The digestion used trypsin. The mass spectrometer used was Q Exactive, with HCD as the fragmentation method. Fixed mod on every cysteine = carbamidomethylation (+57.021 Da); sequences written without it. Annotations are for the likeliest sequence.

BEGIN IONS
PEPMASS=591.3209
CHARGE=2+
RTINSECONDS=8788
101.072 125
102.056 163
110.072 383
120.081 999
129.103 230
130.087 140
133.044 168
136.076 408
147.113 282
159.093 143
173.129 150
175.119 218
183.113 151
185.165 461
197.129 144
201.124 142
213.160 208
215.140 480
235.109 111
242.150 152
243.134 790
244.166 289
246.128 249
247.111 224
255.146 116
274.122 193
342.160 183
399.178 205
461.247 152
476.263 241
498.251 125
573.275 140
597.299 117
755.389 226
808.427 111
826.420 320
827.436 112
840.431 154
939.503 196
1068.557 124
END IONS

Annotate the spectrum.
342.160 -> y2, 399.178 -> y3, 498.251 -> y4, 755.389 -> y7, 826.420 -> y8, 939.503 -> y9, 1068.557 -> y10, 243.134 -> b2, 461.247 -> y9-H2O²⁺, 215.140 -> a2, 242.150 -> internal-IAG, 102.056 -> immonium E, 110.072 -> immonium H, 159.093 -> immonium W

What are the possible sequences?
* LEIAGTVVGHW | almost certain, 99%

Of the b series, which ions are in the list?
b2.

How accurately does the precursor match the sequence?
m/z calculated: 591.3193. Resulting error: +2.7 ppm.

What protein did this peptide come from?
Constitutive coactivator of PPAR-gamma-like protein 1 (FAM120A, Q9NZB2, Homo sapiens), residues 947 to 957 (other genes whose proteins hold it: 6).

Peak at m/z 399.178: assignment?
It is y3 at m/z 399.178: the last 3 residues (GHW), charge 1+.